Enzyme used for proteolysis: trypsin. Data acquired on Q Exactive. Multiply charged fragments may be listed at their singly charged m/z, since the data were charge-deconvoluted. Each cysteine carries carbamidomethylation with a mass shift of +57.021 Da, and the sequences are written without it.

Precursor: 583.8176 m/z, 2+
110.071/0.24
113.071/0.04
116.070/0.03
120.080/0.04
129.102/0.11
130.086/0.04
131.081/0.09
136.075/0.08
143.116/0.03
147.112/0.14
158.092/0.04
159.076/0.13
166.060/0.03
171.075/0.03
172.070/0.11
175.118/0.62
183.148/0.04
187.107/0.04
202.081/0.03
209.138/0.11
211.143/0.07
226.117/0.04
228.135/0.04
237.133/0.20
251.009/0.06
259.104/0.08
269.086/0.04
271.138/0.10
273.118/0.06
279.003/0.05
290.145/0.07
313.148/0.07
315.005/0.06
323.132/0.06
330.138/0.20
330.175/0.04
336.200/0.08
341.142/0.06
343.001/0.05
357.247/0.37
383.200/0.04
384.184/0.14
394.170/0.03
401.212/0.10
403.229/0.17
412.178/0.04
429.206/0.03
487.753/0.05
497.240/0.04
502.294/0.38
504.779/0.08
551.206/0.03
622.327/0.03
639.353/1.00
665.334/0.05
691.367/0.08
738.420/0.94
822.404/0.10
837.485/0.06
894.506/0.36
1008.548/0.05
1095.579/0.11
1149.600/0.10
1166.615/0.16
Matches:
1. ASNGVVHVIDR, probability 0.99
Theoretical neutral mass: 1165.6204 Da; Cleavages seen: 10 of 10; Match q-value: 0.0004; Neutral mass: 1165.621 Da; Order not fixed by the main ion series: none
Peaks accounted for: y1 at 175.12, y2 at 290.15, y3 at 403.23, y4 at 502.29, y5 at 639.35, y6 at 738.42, y7 at 837.49, y8 at 894.51, y9 at 1008.55, y9++ at 504.78, y10 at 1095.58, b2 at 159.08, b3 at 273.12, b4 at 330.14, b5 at 429.21, b7 at 665.33, y1-NH3 at 158.09, y5-NH3 at 622.33, b5-NH3 at 412.18, b10-H2O++ at 487.75, a2 at 131.08, a5 at 401.21, precursor at 1166.62, int. NG at 172.07, int. SN at 202.08, int. VH-CO at 209.14, int. VH at 237.13, int. SNG at 259.10, int. NGV at 271.14, int. VVH at 336.20, imm(H) at 110.07